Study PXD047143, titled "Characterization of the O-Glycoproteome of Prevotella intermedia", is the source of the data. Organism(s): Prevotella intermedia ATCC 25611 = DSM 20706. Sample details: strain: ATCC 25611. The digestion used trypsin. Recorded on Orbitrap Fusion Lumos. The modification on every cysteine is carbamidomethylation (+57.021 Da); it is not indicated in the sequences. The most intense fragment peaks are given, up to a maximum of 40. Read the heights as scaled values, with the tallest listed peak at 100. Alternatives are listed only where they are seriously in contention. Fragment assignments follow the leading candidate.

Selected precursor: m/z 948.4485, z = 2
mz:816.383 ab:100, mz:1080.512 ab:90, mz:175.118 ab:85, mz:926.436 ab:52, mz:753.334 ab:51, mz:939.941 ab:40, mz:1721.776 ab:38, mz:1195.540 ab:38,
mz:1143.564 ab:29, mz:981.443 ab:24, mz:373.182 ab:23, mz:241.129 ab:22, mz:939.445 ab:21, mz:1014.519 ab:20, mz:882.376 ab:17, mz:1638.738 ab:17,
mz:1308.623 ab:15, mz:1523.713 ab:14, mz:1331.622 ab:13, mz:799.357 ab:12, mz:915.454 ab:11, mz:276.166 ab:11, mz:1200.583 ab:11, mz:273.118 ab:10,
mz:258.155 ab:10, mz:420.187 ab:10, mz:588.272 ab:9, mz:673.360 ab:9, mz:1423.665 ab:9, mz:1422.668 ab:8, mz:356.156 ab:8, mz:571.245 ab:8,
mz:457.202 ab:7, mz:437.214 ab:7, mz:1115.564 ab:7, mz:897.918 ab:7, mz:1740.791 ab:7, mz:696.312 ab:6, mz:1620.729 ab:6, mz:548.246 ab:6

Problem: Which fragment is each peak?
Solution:
175.118	y1
437.214	y3
696.312	y5
753.334	y6
882.376	y7
981.443	y8
1080.512	y9
1195.540	y10
1308.623	y11
1422.668	y12
1523.713	y13
1638.738	y14
897.918	y15 2+
258.155	b2
373.182	b3
588.272	b5
816.383	b7
915.454	b8
1014.519	b9
1143.564	b10
1200.583	b11
1331.622	b12
1721.776	b15
273.118	y2-NH3
420.187	y3-NH3
548.246	y4-NH3
1620.729	y14-H2O
241.129	b2-NH3
356.156	b3-NH3
457.202	b4-NH3
571.245	b5-NH3
799.357	b7-NH3
1115.564	a10
939.445	p-H2O 2+
939.941	p-NH3 2+
1423.665	y12 isotope

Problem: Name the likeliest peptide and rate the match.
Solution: TRDTNIDVVEGMQFDR
Est. probability: 99%

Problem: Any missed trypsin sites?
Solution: Number missed: 1, directly after R2.